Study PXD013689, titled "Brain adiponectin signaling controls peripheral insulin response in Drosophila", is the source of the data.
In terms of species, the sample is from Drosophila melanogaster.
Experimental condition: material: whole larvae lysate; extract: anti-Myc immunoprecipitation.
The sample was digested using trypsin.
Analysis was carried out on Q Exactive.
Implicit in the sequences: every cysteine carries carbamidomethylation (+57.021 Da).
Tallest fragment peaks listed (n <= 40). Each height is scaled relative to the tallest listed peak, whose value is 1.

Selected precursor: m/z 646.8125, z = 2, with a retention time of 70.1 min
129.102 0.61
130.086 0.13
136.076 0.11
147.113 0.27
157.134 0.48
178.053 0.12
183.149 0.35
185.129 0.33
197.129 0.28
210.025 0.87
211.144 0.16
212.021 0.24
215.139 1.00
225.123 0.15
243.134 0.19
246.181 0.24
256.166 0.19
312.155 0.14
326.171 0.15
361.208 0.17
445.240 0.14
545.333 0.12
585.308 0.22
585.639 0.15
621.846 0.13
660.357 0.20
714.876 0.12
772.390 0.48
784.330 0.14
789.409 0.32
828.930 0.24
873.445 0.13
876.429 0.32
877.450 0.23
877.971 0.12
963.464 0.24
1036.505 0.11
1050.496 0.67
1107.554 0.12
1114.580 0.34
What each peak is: {"147.113": "y1 +K", "246.181": "y2 +V", "361.208": "y3 +D", "545.333": "y5 +AL", "660.357": "y6 +D", "876.429": "y8 +SE", "963.464": "y9 +S", "1050.496": "y10 +S", "243.134": "b2 +EI", "129.102": "y1-H2O", "130.086": "y1-NH3", "225.123": "b2-H2O", "312.155": "b3-H2O", "215.139": "a2"}
Top candidate: EISSSEDALDVK [confident]
Modifications: none
Bonds covered: 8 of 11
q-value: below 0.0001
Measured neutral mass: 1291.610 Da
Residues whose order the peaks leave open: E1-I2, S5-E6, A8-L9